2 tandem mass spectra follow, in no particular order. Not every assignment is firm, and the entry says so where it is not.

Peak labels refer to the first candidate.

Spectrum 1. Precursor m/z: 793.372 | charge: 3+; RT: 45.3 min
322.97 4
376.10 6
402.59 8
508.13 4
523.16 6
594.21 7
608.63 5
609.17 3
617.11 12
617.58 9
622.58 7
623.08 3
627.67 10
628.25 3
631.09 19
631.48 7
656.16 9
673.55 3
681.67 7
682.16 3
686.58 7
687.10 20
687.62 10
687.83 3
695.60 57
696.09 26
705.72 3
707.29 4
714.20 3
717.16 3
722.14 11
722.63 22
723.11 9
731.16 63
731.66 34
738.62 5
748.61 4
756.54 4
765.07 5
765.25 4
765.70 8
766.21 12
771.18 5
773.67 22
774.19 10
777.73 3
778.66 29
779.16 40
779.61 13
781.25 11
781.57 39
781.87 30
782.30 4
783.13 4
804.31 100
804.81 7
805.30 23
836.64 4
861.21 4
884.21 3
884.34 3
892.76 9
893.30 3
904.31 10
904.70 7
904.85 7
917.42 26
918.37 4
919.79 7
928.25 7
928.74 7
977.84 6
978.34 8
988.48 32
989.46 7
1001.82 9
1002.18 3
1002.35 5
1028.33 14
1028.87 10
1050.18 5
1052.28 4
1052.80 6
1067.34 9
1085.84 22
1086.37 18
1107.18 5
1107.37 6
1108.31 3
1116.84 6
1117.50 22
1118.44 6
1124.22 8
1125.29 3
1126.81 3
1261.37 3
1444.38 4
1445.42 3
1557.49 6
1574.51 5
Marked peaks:
* 376.10 = y3
* 523.16 = y4
* 594.21 = y5
* 627.67 = y11(2+)
* 631.09 = b11(2+)
* 656.16 = y12(2+)
* 687.10 = b12-18(2+) or b12-17(2+)
* 695.60 = b12(2+)
* 707.29 = y6
* 722.14 = b13-18(2+)
* 731.16 = b13(2+)
* 779.16 = y14(2+)
* 804.31 = y7
* 892.76 = b16(2+)
* 917.42 = y8
* 918.37 = y8 isotope
* 988.48 = y9
* 989.46 = y9 isotope
* 1001.82 = b18(2+)
* 1067.34 = b9
* 1117.50 = y10
* 1118.44 = y10 isotope
* 1124.22 = b10
* 1125.29 = b10 isotope
* 1261.37 = b11
* 1574.51 = b14
Best hit: KGETFSC[Methylthio]M[Oxidation]VGHEALPLAFTQK with a sodium ion in place of a proton (+21.982 Da); the site is not settled
Confidence in the match: low

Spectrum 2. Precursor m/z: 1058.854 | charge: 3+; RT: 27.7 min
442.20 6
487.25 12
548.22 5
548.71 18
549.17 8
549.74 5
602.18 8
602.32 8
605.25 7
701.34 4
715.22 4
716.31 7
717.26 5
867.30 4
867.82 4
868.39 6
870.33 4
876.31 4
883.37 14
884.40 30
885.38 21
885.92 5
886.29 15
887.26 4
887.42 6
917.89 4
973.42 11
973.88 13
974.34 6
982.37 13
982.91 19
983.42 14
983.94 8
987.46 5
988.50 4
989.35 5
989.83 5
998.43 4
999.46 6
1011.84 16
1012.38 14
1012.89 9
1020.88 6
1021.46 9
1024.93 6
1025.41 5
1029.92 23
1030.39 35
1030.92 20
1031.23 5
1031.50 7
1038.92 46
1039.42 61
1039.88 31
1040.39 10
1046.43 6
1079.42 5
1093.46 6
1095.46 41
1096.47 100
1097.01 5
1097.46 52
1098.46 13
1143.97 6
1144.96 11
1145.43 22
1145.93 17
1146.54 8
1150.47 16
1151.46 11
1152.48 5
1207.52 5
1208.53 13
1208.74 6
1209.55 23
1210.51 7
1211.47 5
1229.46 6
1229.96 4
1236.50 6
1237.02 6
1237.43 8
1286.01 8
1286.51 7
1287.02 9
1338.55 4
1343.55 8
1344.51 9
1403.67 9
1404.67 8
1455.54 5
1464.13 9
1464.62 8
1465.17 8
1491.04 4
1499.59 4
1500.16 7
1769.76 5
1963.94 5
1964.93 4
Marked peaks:
* 548.71 = y9(2+) or b10(2+)
* 868.39 = y7-18
* 886.29 = y7
* 887.26 = y7 isotope
* 973.42 = b17-18(2+)
* 982.37 = b17(2+) or y8-17
* 983.42 = y16(2+)
* 999.46 = y8
* 1029.92 = b18-18(2+)
* 1038.92 = b18(2+)
* 1079.42 = y9-17
* 1095.46 = b10
* 1096.47 = y9
* 1143.97 = b20(2+)
* 1208.53 = b11
* 1209.55 = y10
* 1210.51 = y10 isotope
* 1499.59 = b26(2+)
* 1963.94 = b17
Best hit: IGNTFYVNVSLQC[+45.9877]LTYTLPLSNYM[+15.9949]LSR with an M+2 precursor
Confidence in the match: low
Other possibilities: IGNTFYVNVSLQ[+0.9840]C[+45.9877]LTYTLPLSNYM[+15.9949]LSR with an M+1 precursor (very low)
A deamidated peptide is hard to tell from a heavier isotope of the unmodified one.

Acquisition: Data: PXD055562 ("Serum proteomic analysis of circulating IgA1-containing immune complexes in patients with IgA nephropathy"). The sample is from Homo sapiens. The protease used was trypsin. Instrument = LTQ Orbitrap Velos; fragmentation = CID. Fragment masses are of low resolution, good to about 0.5 m/z.